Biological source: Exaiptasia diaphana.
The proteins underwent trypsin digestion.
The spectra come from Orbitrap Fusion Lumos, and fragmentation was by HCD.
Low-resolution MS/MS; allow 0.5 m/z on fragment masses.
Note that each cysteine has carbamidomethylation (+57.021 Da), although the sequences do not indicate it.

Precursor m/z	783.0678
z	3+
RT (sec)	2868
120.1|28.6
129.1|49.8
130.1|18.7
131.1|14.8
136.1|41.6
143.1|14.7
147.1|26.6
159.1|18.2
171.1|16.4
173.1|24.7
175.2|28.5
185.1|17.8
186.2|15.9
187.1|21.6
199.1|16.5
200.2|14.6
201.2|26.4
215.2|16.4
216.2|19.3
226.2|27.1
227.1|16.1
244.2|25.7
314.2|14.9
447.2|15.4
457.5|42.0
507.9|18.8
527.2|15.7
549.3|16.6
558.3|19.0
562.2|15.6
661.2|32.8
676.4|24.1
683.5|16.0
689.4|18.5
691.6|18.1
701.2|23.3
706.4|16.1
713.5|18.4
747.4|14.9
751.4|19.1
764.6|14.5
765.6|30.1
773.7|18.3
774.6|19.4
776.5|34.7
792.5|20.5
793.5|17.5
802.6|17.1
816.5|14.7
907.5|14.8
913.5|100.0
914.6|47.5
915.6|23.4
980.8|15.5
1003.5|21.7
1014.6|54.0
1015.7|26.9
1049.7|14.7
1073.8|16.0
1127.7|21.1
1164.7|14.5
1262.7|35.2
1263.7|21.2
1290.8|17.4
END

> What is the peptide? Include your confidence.
LSSGGDNLGQQYLTPEEVVGKR
Certainty: confident, 99%

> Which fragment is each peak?
175.2 = y1 | 558.3 = y5 | 816.5 = y7 | 913.5 = y8 | 457.5 = y8++ | 1014.6 = y9 | 507.9 = y9++ | 1127.7 = y10 | 1290.8 = y11 | 802.6 = y14++ | 201.2 = b2 | 173.1 = a2 | 136.1 = imm Y | 914.6 = y8 isotope | 1015.7 = y9 isotope